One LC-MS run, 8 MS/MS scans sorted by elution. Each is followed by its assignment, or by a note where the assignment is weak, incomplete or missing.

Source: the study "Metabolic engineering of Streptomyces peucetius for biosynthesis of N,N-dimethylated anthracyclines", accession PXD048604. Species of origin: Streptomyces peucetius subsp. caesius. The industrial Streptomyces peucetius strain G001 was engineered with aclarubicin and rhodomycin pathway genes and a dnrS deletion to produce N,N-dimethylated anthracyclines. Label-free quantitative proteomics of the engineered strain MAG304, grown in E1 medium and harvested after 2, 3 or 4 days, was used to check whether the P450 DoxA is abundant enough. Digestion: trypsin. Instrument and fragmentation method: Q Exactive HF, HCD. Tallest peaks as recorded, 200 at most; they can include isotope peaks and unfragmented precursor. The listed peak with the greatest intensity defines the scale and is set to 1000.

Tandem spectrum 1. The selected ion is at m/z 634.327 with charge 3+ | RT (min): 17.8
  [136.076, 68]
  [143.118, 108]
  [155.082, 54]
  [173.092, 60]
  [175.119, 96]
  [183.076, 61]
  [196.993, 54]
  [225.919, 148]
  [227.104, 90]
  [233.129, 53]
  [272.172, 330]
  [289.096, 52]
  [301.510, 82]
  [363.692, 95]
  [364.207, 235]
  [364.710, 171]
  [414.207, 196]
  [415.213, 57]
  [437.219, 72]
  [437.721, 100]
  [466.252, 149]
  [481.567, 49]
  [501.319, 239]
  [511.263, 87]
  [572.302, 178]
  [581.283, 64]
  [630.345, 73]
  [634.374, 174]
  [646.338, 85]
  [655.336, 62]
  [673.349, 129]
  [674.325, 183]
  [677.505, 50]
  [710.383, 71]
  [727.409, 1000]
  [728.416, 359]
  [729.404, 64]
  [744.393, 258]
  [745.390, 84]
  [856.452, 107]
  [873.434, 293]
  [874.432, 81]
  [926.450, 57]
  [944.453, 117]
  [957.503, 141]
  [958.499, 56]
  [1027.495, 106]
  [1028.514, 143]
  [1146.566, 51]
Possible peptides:
- AAKATD[+14.0157]TAEATEPETKPR, probability 50%
- AAK[+14.0157]ATDTAEATEPETKPR, probability 35%
Fragment assignments (top candidate):
155.082 internal AT-H2O
173.092 internal AT
175.119 y1
227.104 internal EP
272.172 y2
363.692 b8-H2O^2+
364.207 y6^2+
364.710 y6^2+ M+1
437.219 b9^2+
501.319 y4
572.302 b6
655.336 b7-H2O
673.349 b7
710.383 y6-NH3
727.409 y6
728.416 y6 M+1
744.393 b8
745.390 b8 M+1
856.452 y7
873.434 b9
874.432 b9 M+1
926.450 b10-H2O
944.453 b10
957.503 y8
958.499 y8 M+1
1027.495 b11-H2O

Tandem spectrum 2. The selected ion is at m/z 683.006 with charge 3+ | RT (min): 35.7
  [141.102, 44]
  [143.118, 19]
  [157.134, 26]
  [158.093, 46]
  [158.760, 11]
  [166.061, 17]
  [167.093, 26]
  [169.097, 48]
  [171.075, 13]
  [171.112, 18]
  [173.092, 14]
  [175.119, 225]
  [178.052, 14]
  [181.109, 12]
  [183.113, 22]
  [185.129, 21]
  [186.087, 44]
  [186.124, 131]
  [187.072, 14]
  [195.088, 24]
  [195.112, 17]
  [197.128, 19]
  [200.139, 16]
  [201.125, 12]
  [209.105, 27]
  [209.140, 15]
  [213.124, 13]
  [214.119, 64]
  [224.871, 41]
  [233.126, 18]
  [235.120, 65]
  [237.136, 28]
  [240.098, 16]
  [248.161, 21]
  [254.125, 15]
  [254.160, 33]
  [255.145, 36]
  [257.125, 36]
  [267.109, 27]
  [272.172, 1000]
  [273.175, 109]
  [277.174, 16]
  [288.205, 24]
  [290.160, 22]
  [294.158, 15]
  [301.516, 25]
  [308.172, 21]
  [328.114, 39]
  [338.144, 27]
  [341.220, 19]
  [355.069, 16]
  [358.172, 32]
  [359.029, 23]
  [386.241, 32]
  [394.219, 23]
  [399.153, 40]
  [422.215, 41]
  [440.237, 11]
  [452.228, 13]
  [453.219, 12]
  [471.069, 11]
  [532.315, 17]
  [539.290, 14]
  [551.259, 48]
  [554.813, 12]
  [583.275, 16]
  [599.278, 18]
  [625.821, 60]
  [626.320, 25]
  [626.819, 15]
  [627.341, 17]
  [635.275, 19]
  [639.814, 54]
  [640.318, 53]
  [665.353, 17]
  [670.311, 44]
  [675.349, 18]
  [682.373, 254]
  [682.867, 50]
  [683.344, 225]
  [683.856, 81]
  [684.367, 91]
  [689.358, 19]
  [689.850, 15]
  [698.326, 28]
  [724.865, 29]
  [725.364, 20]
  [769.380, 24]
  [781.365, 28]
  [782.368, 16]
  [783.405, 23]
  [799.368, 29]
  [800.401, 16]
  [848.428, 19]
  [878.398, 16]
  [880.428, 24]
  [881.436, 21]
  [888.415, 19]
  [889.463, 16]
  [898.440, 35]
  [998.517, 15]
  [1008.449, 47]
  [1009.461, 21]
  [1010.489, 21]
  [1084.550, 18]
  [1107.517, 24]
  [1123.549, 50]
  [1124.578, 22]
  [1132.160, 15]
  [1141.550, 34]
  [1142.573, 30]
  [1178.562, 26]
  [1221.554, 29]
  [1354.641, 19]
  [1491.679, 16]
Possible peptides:
- [+57.0215]-GVAHEFTVVSGHVAPDDPR, probability 70%
Fragment assignments:
141.102 internal AP-CO
143.118 internal VA-CO
158.093 y1-NH3
167.093 internal GH-CO
169.097 internal AP
171.112 internal VA
175.119 y1
181.109 internal AH-CO
183.113 internal TV-H2O
186.124 a2
195.088 internal GH
201.125 internal TV
209.105 internal AH
209.140 internal HV-CO
214.119 b2
237.136 internal HV
254.160 y2-H2O
255.145 y2-NH3
267.109 internal HE
272.172 y2
273.175 y2 M+1
294.158 internal GHV
308.172 internal VAH
328.114 internal PDD
338.144 internal AHE
394.219 a4
399.153 internal APDD
422.215 b4
551.259 b5
599.278 y5
639.814 b12^2+
640.318 b12^2+ M+1
670.311 y6
675.349 y13^2+
689.358 b13^2+
698.326 b6
724.865 b14^2+
725.364 b14^2+ M+1
769.380 y7
781.365 b7-H2O
782.368 b7-H2O M+1
799.368 b7
880.428 b8-H2O
881.436 b8-H2O M+1
888.415 b17^2+
898.440 b8
1084.550 b10
1123.549 b11-H2O
1141.550 b11

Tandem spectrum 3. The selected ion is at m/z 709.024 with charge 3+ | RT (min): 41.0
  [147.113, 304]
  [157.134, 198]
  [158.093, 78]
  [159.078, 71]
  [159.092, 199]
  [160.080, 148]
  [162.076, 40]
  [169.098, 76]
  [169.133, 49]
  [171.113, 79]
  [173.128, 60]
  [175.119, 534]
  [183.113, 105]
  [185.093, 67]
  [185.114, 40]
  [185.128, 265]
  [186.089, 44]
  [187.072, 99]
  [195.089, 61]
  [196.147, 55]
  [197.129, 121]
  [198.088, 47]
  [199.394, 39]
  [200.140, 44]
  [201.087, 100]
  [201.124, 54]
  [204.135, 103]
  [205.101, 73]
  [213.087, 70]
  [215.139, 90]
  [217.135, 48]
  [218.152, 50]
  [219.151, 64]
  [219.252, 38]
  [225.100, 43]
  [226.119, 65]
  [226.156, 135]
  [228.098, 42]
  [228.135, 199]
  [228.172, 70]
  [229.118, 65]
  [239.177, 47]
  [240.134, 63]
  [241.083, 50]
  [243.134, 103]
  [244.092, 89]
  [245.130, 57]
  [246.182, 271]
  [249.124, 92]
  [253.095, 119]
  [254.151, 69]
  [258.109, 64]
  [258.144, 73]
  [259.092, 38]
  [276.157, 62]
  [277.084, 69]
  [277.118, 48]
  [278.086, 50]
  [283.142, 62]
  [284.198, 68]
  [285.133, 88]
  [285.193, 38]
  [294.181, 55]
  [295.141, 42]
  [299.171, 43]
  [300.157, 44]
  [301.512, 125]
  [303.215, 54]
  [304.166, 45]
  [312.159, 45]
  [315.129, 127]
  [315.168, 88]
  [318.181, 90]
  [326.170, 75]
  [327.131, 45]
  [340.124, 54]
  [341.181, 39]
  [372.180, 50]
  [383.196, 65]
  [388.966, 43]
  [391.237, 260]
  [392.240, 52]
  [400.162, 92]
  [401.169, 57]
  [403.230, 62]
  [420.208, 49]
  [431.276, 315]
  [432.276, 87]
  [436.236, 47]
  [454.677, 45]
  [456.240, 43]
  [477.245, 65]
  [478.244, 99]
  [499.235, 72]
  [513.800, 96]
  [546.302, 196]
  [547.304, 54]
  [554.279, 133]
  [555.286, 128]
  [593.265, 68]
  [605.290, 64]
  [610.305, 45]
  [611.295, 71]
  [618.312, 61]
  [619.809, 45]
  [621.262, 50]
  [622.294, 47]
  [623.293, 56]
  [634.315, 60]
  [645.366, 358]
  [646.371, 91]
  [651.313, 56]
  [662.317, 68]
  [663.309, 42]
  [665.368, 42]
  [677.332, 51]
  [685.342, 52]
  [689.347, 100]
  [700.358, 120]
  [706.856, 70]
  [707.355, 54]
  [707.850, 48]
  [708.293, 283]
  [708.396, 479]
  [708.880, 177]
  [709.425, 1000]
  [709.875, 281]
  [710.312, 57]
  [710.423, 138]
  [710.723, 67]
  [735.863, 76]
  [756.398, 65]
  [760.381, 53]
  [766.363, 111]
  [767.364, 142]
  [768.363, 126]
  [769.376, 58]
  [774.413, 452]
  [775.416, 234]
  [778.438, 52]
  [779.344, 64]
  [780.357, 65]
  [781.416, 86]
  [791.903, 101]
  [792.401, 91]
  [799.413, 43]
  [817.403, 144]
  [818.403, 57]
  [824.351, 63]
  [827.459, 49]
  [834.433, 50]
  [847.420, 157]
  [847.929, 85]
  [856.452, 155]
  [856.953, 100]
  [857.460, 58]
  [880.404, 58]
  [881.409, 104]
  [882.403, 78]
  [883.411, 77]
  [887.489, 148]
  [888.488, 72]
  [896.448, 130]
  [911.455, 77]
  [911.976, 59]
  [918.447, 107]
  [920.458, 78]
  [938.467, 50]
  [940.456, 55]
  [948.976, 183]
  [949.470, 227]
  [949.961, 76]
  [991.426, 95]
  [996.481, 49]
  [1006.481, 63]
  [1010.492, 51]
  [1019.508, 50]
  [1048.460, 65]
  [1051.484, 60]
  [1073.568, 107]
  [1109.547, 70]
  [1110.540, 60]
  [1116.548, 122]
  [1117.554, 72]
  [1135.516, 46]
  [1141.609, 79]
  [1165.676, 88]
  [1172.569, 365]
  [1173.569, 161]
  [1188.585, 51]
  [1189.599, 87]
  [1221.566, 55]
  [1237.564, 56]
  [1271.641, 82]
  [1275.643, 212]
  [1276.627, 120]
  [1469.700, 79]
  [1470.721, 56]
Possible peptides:
- AGVGEQLGHSDWLEVDQKR selected as M+1, probability 99%
Fragment assignments:
158.093 y1-NH3
159.092 Imm-W
175.119 y1
200.140 a3
228.135 b3
299.171 internal QLG
303.215 y2
315.129 internal GEQ
340.124 internal HSD
431.276 y3
432.276 y3 M+1
546.302 y4
547.304 y4 M+1
645.366 y5
646.371 y5 M+1
706.856 y11^2+
707.355 y11^2+ M+1
707.850 y11^2+ M+2
756.398 y6-H2O
774.413 y6
775.416 y6 M+1
791.903 y13^2+
792.401 y13^2+ M+1
847.420 y14-NH3^2+
847.929 y14-NH3^2+ M+1
887.489 y7
888.488 y7 M+1
911.455 y15-H2O^2+
918.447 b10-H2O
920.458 y15^2+
940.456 y16-NH3^2+
948.976 y16^2+
949.470 y16^2+ M+1
1051.484 b11
1073.568 y8
1188.585 y9
1237.564 b12
1275.643 y10
1469.700 y12

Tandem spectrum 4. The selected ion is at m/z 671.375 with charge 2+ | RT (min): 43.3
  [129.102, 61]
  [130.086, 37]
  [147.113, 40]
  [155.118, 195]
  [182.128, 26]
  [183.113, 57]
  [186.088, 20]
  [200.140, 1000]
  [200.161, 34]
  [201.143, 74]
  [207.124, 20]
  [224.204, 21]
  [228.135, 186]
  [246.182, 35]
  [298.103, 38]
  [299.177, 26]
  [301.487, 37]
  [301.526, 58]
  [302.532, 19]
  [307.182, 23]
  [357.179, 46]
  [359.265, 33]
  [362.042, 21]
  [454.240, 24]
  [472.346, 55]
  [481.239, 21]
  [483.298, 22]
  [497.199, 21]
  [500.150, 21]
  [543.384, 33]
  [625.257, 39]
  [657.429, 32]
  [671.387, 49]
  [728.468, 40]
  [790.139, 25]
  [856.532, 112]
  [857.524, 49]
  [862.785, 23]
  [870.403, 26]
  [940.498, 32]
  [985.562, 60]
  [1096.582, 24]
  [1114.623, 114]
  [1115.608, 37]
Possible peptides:
- [+57.0215]-GIEEGAANALLVK, probability 70%
Fragment assignments:
129.102 y1-H2O
130.086 y1-NH3
147.113 y1
186.088 internal AN
200.140 a2
201.143 a2 M+1
228.135 b2
246.182 y2
357.179 b3
359.265 y3
472.346 y4
543.384 y5
657.429 y6
728.468 y7
856.532 y9
870.403 b9
985.562 y10
1096.582 b11
1114.623 y11

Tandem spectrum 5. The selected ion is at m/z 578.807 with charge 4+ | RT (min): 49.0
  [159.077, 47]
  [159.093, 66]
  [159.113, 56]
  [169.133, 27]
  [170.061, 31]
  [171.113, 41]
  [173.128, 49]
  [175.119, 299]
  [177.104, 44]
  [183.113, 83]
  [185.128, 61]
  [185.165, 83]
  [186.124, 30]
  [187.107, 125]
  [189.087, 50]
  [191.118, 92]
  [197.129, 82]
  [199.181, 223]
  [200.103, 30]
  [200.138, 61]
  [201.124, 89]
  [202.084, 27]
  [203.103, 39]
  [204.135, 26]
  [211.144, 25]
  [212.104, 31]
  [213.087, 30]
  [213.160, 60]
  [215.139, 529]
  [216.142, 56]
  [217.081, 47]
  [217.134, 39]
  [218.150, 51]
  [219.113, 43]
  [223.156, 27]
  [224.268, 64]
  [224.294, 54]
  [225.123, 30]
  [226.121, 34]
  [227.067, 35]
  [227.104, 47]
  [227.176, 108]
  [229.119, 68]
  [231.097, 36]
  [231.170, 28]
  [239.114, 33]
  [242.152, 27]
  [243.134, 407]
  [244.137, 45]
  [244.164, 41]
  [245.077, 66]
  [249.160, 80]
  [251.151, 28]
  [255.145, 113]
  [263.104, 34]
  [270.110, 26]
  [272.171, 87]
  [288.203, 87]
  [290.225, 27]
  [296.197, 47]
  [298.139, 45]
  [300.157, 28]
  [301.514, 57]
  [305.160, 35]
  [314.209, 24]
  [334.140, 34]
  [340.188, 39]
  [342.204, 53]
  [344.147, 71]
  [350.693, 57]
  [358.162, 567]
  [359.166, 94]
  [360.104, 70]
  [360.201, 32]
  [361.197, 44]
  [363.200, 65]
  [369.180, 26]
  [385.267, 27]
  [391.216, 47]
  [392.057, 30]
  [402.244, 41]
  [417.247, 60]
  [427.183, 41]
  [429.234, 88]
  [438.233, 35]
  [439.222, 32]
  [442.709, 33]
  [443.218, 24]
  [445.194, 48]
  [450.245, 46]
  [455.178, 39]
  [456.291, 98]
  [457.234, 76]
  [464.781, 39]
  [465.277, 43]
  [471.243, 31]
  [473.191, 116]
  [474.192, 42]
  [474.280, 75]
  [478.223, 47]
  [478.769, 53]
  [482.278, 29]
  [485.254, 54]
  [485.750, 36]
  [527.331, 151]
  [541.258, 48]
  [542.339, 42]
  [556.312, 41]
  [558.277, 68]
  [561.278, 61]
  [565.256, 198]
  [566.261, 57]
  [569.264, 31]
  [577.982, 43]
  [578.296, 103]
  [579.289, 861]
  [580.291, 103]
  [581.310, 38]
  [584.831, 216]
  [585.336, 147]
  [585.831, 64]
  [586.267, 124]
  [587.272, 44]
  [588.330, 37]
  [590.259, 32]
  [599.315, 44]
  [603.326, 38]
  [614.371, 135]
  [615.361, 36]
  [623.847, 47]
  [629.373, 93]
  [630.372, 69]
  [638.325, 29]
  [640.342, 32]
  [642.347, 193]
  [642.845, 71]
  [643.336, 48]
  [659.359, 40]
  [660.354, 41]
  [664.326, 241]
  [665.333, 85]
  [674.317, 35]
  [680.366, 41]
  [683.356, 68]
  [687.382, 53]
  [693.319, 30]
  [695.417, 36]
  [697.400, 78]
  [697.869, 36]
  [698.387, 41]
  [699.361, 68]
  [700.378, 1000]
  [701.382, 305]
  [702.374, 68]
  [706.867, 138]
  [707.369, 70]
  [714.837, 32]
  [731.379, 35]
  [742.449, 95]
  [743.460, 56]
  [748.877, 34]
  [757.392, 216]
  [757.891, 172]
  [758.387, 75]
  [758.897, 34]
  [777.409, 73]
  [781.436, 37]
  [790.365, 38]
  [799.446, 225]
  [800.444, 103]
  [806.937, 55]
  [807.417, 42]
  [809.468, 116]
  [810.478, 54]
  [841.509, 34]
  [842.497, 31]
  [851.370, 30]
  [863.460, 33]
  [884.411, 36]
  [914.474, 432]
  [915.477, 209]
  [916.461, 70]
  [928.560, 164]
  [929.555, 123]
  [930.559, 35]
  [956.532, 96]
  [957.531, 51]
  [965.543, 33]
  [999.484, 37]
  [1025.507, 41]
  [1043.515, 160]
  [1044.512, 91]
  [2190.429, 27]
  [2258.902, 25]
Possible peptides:
- IEDDILVTEDGNRNLSAALPR selected as M+1, probability 99%
Fragment assignments:
175.119 y1
215.139 a2
216.142 a2 M+1
225.123 b2-H2O
243.134 b2
244.137 b2 M+1
255.145 y2-NH3
272.171 y2
296.197 internal LVT-H2O
314.209 internal LVT
342.204 internal DIL
344.147 internal DDI
358.162 b3
359.166 b3 M+1
360.104 internal EDD
445.194 a4
455.178 b4-H2O
456.291 y4
473.191 b4
474.192 b4 M+1
527.331 y5
556.312 y10^2+
558.277 a5
584.831 y11^2+
585.336 y11^2+ M+1
586.267 b5
587.272 b5 M+1
614.371 y6
642.347 y12^2+
642.845 y12^2+ M+1
697.869 y13-H2O^2+
699.361 b6
706.867 y13^2+
707.369 y13^2+ M+1
748.877 y14-NH3^2+
757.392 y14^2+
757.891 y14^2+ M+1
758.387 y14^2+ M+2
806.937 y15^2+
863.460 y16^2+
884.411 b16-NH3^2+

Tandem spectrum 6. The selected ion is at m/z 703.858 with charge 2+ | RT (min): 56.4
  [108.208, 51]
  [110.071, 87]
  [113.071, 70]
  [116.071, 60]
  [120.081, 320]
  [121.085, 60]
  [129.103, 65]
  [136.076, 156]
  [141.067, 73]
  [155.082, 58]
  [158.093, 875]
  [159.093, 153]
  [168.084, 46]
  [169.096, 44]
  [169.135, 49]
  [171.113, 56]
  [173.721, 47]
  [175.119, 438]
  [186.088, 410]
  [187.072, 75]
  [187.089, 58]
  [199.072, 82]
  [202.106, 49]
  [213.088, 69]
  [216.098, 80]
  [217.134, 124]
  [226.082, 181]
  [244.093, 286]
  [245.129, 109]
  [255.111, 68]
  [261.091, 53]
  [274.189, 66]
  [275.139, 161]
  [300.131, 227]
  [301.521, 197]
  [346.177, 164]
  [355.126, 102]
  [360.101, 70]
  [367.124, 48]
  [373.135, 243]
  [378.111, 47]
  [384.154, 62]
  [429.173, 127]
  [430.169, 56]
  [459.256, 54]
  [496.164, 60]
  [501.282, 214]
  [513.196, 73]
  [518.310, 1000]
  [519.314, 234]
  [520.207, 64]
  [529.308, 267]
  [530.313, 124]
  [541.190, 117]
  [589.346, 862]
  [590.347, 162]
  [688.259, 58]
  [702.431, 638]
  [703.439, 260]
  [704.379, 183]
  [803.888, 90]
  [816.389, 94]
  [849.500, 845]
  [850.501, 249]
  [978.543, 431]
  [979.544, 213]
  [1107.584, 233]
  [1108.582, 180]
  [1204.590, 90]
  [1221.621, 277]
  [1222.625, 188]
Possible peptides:
- [+57.0215]-GANEEFLAPFVR, probability 70%
Fragment assignments:
120.081 Imm-F
121.085 Imm-F M+1
158.093 a2
169.096 internal AP
175.119 y1
186.088 b2
187.089 b2 M+1
216.098 internal NE-CO
217.134 internal PF-CO
226.082 internal NE-H2O
244.093 internal NE
245.129 internal PF
274.189 y2
300.131 b3
355.126 internal NEE-H2O
373.135 internal NEE
429.173 b4
501.282 y4-NH3
518.310 y4
519.314 y4 M+1
520.207 internal NEEF
541.190 b5-NH3
589.346 y5
590.347 y5 M+1
688.259 b6-NH3
849.500 y7
850.501 y7 M+1
978.543 y8
979.544 y8 M+1
1107.584 y9
1108.582 y9 M+1
1221.621 y10
1222.625 y10 M+1

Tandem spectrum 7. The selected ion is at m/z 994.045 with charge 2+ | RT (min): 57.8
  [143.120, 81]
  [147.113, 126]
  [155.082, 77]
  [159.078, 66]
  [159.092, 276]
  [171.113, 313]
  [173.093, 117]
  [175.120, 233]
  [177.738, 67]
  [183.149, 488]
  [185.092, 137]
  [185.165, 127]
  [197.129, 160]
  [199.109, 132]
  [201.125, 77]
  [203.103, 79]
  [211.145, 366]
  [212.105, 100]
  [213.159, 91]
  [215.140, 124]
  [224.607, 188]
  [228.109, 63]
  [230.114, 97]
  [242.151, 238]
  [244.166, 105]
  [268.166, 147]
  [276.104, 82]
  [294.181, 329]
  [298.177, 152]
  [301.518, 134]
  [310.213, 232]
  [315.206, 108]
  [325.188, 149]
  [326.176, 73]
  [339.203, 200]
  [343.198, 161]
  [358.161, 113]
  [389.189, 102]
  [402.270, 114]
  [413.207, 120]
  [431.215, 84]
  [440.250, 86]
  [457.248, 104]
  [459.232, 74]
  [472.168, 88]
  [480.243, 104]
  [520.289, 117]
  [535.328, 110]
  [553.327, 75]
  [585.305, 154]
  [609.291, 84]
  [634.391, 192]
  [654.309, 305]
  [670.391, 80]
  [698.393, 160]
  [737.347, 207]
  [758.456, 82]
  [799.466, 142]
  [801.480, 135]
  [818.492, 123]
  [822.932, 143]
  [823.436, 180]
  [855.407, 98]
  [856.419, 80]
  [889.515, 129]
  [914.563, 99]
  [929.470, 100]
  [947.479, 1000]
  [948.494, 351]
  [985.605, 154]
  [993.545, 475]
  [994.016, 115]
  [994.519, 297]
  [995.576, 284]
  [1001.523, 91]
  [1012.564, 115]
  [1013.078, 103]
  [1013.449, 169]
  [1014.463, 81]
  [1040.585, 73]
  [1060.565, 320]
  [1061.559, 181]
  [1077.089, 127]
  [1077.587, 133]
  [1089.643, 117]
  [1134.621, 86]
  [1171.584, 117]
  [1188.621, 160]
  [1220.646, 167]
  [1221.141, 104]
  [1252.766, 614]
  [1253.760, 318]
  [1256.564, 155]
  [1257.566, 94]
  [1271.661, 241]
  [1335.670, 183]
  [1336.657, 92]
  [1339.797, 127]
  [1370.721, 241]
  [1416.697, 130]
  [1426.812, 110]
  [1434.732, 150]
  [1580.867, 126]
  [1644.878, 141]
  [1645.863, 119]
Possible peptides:
- LGATPIVM[+15.9949]QLPIGAEADFK, probability 90%
Protein: Elongation factor G (fusA, A0ABY6IAE1)
Organism: Streptomyces peucetius
Fragment assignments:
143.120 a2
147.113 y1
171.113 b2
212.105 internal GAT-H2O
230.114 internal GAT
242.151 b3
268.166 internal PIG
294.181 y2
310.213 internal PIV
315.206 a4
325.188 b4-H2O
339.203 internal QLP
343.198 b4
389.189 internal M[+15.9949]QL
440.250 b5
457.248 internal PIVM[+15.9949]
480.243 y4
535.328 b6-H2O
553.327 b6
585.305 internal PIVM[+15.9949]Q
609.291 y5
634.391 b7-H2O
698.393 internal PIVM[+15.9949]QL
737.347 y7
822.932 y15^2+
823.436 y15^2+ M+1
929.470 y9-H2O
947.479 y9
1040.585 b10
1060.565 y10
1061.559 y10 M+1
1171.584 y11-NH3
1188.621 y11
1271.661 y12-CH4SO
1335.670 y12
1416.697 y13-H2O
1434.732 y13
1580.867 y15-CH4SO
1644.878 y15

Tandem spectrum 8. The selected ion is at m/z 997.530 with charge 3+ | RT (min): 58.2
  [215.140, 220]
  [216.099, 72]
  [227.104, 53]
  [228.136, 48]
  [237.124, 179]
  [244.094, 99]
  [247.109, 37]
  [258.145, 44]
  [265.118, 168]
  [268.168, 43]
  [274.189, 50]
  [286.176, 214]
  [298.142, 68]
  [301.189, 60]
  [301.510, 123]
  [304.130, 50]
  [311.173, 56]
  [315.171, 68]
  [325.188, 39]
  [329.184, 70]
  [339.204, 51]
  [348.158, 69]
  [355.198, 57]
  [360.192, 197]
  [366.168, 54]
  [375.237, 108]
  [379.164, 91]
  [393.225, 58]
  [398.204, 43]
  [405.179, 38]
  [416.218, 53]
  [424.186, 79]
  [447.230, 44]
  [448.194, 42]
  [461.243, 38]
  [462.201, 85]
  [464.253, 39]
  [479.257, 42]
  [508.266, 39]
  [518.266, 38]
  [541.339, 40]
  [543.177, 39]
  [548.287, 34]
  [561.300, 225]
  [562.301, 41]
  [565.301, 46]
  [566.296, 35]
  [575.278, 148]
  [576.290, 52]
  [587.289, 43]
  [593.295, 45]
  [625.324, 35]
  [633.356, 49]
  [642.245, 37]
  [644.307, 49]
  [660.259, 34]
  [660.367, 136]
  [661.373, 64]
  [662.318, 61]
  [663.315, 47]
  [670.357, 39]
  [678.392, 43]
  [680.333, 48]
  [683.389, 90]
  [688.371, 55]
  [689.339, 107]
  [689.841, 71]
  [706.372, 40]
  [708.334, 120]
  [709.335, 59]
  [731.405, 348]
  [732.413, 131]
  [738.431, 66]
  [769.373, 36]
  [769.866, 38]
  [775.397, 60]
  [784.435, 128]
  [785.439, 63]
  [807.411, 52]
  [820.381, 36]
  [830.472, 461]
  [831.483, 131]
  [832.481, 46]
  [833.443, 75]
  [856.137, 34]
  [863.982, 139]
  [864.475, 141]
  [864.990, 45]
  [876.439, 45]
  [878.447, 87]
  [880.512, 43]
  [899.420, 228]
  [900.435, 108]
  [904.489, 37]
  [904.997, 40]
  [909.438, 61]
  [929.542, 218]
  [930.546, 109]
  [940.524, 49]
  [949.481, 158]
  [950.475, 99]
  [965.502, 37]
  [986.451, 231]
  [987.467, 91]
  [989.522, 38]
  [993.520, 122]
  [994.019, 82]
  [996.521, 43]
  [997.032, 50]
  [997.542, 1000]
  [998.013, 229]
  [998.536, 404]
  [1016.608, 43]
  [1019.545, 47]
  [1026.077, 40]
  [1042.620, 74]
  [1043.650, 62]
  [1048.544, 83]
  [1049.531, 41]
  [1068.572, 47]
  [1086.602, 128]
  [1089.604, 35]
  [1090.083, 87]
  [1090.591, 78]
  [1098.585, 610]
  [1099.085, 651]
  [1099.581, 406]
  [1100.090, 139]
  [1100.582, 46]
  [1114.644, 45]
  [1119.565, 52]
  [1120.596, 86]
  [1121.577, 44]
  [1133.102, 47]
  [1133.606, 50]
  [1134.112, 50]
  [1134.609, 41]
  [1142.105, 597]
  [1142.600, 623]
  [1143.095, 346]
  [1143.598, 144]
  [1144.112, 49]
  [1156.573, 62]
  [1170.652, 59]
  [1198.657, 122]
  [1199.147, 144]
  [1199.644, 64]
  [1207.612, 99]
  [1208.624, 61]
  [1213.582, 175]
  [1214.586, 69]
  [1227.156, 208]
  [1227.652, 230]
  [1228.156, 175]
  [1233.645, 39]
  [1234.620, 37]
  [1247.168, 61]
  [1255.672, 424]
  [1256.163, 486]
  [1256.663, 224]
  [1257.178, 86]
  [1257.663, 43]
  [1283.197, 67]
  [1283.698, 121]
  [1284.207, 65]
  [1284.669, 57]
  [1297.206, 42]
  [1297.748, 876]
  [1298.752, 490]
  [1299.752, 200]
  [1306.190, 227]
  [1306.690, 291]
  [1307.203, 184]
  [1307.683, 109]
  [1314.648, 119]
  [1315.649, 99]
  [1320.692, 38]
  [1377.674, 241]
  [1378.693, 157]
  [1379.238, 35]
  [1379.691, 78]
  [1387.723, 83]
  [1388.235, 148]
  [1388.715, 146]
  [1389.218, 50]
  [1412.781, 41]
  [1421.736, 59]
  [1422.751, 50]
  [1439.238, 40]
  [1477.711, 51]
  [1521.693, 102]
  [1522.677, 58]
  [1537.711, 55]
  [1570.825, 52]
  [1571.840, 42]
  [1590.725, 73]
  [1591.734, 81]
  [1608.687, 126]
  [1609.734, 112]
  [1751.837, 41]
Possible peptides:
- ITYTGGLSPLGSDRGTDGPTLVVAVGETVR selected as M+2, probability 99%
Fragment assignments:
215.140 b2
216.099 internal TGG
228.136 internal GGL
237.124 internal TY-CO
247.109 internal TY-H2O
258.145 internal GLS
265.118 internal TY
268.168 internal PLG
274.189 y2
329.184 internal TGGL
348.158 internal TYT-H2O
355.198 internal GLSP
360.192 b3-H2O
366.168 internal TYT
375.237 y3
379.164 internal YTGG
461.243 b4-H2O
479.257 b4
518.266 b5-H2O
561.300 y5
562.301 y5 M+1
565.301 a6
575.278 b6-H2O
593.295 b6
660.367 y6
661.373 y6 M+1
688.371 b7-H2O
706.372 b7
731.405 y7
732.413 y7 M+1
775.397 b8-H2O
830.472 y8
831.483 y8 M+1
832.481 y8 M+2
863.982 y17^2+
929.542 y9
930.546 y9 M+1
993.520 y20^2+
994.019 y20^2+ M+1
1042.620 y10
1090.083 y22-NH3^2+
1090.591 y22-NH3^2+ M+1
1098.585 y22^2+
1099.085 y22^2+ M+1
1099.581 y22^2+ M+2
1100.090 y22^2+ M+3
1120.596 b23-H2O^2+
1133.102 y23-H2O^2+
1133.606 y23-H2O^2+ M+1
1134.112 y23-H2O^2+ M+2
1134.609 y23-H2O^2+ M+3
1142.105 y23^2+
1142.600 y23^2+ M+1
1143.095 y23^2+ M+2
1143.598 y23^2+ M+3
1198.657 y24^2+
1227.156 y25^2+
1227.652 y25^2+ M+1
1228.156 y25^2+ M+2
1255.672 y26^2+
1256.163 y26^2+ M+1
1256.663 y26^2+ M+2
1297.748 y13
1298.752 y13 M+1
1299.752 y13 M+2
1306.190 y27^2+
1306.690 y27^2+ M+1
1387.723 y28^2+
1388.235 y28^2+ M+1
1412.781 y14